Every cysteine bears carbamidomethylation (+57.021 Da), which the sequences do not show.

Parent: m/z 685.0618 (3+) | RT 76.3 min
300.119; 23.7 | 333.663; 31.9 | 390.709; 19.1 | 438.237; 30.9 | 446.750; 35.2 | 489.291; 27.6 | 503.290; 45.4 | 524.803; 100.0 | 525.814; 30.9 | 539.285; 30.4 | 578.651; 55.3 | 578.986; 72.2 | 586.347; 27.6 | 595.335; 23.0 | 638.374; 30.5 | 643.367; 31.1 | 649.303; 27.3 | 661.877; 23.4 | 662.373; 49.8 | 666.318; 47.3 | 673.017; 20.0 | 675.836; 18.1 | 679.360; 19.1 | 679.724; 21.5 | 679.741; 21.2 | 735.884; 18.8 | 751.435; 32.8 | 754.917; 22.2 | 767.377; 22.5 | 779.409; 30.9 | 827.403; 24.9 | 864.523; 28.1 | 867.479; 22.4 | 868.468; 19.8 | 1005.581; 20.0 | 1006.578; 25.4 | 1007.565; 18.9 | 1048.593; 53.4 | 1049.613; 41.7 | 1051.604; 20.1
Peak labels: y3 at 438.237 | y4 at 539.285 | y6 at 751.435 | y7 at 864.523 | y9 at 1048.593 | y9^2+ at 524.803 | b6 at 666.318 | b6^2+ at 333.663 | b7 at 779.409 | b8^2+ at 446.750 | b9 at 1005.581 | b9^2+ at 503.290 | b11^2+ at 595.335 | b6-17 at 649.303 | b12-17^2+ at 643.367
Putative peptide: KGDDIHLLLPSILVTYQK
Posterior probability: 0.90
Mods: none | Elemental formula: C95H157N23O27 | Calculated monoisotopic mass: 2052.1619 Da | Matched intensity: 45% | Bond coverage: 8 of 17 | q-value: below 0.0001 | Observed mass: 2052.164 Da

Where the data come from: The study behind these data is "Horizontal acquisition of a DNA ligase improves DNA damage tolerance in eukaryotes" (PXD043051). Species: Adineta vaga. Experimental condition: material: whole animal soluble protein extract. Proteins were subjected to digestion with trypsin. Run on timsTOF Pro.